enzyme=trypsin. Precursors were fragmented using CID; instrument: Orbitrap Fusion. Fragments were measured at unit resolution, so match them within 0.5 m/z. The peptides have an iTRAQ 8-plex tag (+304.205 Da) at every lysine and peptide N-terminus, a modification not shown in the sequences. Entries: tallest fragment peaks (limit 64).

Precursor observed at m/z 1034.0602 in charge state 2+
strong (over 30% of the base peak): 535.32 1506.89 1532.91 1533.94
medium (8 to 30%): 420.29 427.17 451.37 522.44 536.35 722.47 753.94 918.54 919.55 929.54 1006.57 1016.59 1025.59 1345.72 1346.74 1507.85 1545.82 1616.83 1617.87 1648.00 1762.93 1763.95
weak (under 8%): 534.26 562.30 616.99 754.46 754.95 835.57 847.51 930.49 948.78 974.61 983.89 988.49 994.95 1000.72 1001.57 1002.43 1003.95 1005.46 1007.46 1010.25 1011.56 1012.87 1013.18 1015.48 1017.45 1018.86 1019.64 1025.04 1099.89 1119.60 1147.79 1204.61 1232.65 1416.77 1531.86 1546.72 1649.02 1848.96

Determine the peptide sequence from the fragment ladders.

The precursor ion at m/z 1034.0602 carries charge 2+, so its neutral mass is 2066.106 Da.

y fragments, read from the C-terminus, starting with one water and one proton (19.018):
y1 451.37: +432.35 = K(+304.21)
y2 522.44: +71.07 = A
y4 722.47: +200.03 = possibly A + E, or C + P, or L/I + S, or T + V
y5 835.57: +113.10 = L/I
y6 948.78: +113.21 = L/I
y(n) 1532.91: +584.13 = a gap (residues unknown)
y(n) 1648.00: +115.09 = D
From: last y ion; to: whole peptide (MH+); difference: 419.11 = D with the terminal +304.21

We read the b series from the N-terminus, starting from a proton (1.007):
b1 420.29: +419.28 = D with the terminal +304.21
b2 535.32: +115.03 = D
b(n) 847.51: +312.19 = maybe R + R
b(n) 1005.46: +157.95 = possibly A + S, or G + T
b(n) 1119.60: +114.14 = N
b(n) 1232.65: +113.05 = L/I
b(n) 1345.72: +113.07 = L/I
b(n) 1416.77: +71.05 = A
b(n) 1545.82: +129.05 = E
b(n) 1616.83: +71.01 = A
Difference between MH+ less water and the last b ion: 432.27 = K(+304.21)

That gives DD(312.19 Da)(157.95 Da)NLLAEAK; these steps do not settle the rest. L stands for leucine or isoleucine, which have the same mass.

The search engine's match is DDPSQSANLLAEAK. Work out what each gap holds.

- PSQ: calculated 312.143, observed 312.19
- SA: calculated 158.069, observed 157.95
Its calculated mass is 2066.111 Da, and the precursor gives 2066.106.

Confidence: 99%
Peak annotations:
mz,ion
420.29,b1
451.37,y1
522.44,y2
535.32,b2
536.35,b2 M+1
722.47,y4
835.57,y5
847.51,b5
948.78,y6
988.49,b7-NH3
1005.46,b7
1025.04,parent-H2O++
1119.60,b8
1204.61,a9
1232.65,b9
1345.72,b10
1346.74,b10 M+1
1416.77,b11
1532.91,y12
1533.94,y12 M+1
1545.82,b12
1546.72,b12 M+1
1616.83,b13
1617.87,b13 M+1
1648.00,y13
1649.02,y13 M+1